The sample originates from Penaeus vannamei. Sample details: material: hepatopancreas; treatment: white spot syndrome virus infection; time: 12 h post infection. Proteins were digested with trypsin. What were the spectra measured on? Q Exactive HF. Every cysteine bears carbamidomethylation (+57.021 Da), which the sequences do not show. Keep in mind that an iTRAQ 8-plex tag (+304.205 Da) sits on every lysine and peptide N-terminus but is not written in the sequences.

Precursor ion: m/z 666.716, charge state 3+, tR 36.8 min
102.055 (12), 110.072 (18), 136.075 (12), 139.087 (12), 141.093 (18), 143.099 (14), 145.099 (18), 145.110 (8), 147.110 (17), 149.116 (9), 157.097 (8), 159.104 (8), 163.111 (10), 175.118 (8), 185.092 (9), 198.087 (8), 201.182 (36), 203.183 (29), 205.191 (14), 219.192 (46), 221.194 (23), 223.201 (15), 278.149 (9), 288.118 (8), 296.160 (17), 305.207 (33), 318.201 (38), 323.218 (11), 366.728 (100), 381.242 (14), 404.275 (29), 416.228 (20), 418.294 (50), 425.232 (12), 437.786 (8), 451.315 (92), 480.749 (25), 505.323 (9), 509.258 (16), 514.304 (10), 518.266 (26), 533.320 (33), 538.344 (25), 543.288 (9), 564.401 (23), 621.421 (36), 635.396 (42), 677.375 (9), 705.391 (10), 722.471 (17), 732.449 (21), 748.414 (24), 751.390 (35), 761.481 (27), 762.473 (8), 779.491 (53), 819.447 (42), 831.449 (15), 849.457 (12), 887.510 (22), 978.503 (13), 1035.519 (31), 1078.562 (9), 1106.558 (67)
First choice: LN(deam)GSATEGAIGTGLK (0.99)
PTMs: deamidation on N2
Theoretical neutral mass: 1997.1254 Da
Protein's organism: Penaeus vannamei
Residues whose order the peaks leave open: G3-S4
Interpreted peaks: 451.315: y1, 564.401: y2, 621.421: y3, 722.471: y4, 779.491: y5, 418.294: b1, 533.320: b2, 677.375: b4, 748.414: b5, 849.457: b6, 978.503: b7, 1035.519: b8, 1106.558: b9, 761.481: y5-H2O, 762.473: y5-NH3, 381.242: y5-H2O++, 437.786: y6-H2O++, 831.449: b6-H2O, 505.323: a2, 1078.562: a9, 288.118: int. TEG, 102.055: Imm-E